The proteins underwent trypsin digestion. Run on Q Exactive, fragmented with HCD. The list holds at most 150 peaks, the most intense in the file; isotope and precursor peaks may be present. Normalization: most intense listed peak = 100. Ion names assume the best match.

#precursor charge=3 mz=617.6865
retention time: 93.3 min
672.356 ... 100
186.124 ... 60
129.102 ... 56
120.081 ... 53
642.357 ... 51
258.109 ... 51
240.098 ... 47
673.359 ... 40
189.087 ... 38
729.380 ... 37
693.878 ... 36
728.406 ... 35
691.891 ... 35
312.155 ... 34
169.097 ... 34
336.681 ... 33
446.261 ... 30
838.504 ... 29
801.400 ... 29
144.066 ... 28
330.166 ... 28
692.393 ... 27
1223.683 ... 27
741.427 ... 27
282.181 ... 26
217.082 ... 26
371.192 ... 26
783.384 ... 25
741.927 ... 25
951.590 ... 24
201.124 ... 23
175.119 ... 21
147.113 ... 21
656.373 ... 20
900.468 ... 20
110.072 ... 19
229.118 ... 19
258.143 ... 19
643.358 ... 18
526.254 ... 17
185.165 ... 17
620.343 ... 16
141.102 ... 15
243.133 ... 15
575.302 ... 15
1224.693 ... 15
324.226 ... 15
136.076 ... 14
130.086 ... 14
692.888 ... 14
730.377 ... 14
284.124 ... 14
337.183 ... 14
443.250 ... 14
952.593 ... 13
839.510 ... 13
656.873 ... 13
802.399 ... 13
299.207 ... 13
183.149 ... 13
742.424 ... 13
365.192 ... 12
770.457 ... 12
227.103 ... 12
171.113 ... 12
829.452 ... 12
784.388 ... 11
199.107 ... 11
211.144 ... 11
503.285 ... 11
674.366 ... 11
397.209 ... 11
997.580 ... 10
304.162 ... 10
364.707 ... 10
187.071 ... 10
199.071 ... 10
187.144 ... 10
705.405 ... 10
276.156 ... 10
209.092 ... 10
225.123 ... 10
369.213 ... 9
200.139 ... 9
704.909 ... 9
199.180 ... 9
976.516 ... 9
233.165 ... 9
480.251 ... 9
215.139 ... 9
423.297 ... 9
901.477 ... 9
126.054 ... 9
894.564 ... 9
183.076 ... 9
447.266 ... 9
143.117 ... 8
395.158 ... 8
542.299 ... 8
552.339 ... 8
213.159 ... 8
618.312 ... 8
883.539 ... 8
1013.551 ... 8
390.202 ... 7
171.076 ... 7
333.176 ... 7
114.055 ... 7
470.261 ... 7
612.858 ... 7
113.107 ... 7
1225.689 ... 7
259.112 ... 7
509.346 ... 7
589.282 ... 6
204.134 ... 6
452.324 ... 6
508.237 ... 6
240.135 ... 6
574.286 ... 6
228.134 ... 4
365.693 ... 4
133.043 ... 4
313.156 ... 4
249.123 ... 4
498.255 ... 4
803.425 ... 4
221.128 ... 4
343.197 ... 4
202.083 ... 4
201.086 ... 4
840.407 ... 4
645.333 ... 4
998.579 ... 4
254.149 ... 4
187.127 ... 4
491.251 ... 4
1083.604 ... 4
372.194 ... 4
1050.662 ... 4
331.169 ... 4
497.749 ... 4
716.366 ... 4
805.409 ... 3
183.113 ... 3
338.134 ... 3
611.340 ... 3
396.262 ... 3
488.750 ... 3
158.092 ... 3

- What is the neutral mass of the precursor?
  The calculation (m/z − 1.00728) × 3 returns 1850.038 Da.

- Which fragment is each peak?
  y1 at 147.11, y2 at 276.16, y4 at 446.26, y5 at 575.30, y6 at 672.36, y6++ at 336.68, y7 at 801.40, y8 at 900.47, y9 at 1013.55, y11 at 1223.68, y12++ at 704.91, b2 at 217.08, b3 at 330.17, b4 at 443.25, b7 at 838.50, b8 at 951.59, b9 at 1050.66, y1-H2O at 129.10, y1-NH3 at 130.09, y2-H2O at 258.14, y7-H2O at 783.38, b2-H2O at 199.07, b3-H2O at 312.16, b5-NH3 at 611.34, a2 at 189.09, internal-PEG at 284.12, internal-PLL at 324.23, internal-IK[Carbamidomethyl]P at 396.26, internal-PEGL at 397.21, internal-PLLV at 423.30, internal-IIK[Carbamidomethyl]P at 509.35, internal-PEGLE at 526.25, internal-PLLVE at 552.34, b3-H2O isotope at 313.16, b3 isotope at 331.17, y6++ isotope at 337.18, y4 isotope at 447.27, y6 isotope at 673.36, y6 2nd isotope at 674.37, y12++ isotope at 705.41, y7-H2O isotope at 784.39, y7 isotope at 802.40, b7 isotope at 839.51, y8 isotope at 901.48, b8 isotope at 952.59, y11 isotope at 1224.69, y11 2nd isotope at 1225.69

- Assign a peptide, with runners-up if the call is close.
  * DTIIK[Carbamidomethyl]PLLVEPEGLEK [0.90]

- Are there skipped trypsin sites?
  It has none.

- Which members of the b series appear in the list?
  b2, b3, b4, b7, b8 and b9.

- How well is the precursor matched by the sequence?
  Theoretical m/z = 617.6873, thus error = -1.3 ppm.

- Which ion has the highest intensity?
  The peak at m/z 672.356 is the ion y6, which here means the last 6 residues (PEGLEK), charge 1+.